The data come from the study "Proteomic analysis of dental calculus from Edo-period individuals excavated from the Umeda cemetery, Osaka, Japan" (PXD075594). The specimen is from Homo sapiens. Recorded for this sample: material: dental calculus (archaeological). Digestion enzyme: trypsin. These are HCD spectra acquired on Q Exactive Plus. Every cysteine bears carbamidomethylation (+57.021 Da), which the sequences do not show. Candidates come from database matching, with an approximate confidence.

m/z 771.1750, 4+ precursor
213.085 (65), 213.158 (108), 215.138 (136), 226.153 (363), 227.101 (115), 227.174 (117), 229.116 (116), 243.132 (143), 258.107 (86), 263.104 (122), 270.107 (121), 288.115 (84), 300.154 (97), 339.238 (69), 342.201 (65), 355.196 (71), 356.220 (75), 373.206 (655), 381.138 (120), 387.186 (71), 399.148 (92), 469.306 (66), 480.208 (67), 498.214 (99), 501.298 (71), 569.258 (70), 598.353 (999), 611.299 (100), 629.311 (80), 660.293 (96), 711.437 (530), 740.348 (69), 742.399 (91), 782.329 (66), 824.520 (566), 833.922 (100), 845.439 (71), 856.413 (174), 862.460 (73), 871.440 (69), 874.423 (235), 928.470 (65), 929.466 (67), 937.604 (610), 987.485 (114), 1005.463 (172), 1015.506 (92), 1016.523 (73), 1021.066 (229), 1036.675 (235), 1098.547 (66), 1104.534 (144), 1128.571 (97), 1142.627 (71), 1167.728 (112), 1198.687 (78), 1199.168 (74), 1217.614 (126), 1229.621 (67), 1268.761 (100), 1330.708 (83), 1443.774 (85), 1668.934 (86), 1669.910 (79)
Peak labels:
373.206 y_3
501.298 y_4
598.353 y_5
711.437 y_6
356.220 y_6^2
824.520 y_7
937.604 y_8
469.306 y_8^2
1036.675 y_9
1167.728 y_10
1268.761 y_11
1668.934 y_15
1021.066 y_18^2
1198.687 y_21^2
300.154 b_3
928.470 b_9
355.196 y_3-H2O
569.258 b_6-H2O
213.158 VL internal
215.138 IT internal
226.153 PK internal
227.101 PE internal
227.174 LI internal
229.116 Q(+0.98)V internal
243.132 LE internal
258.107 AEG internal
339.238 LPK internal
342.201 Q(+0.98)VL internal
387.186 GTQ(+0.98)V internal
660.293 PFKGDD internal
929.466 b_9 M+1
Proposed sequence: VAEGTQ(+0.98)VLELPFKGDDITMVLILPKPEK
Probability: 0.85
Close rivals: none
Calculated mass: 3080.6719 Da
Intensity explained: 66%
Bonds covered: 14 of 27
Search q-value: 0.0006
From protein: Antithrombin-III (SERPINC1, P01008)
Residues: 295-322
Precursor neutral mass: 3080.671 Da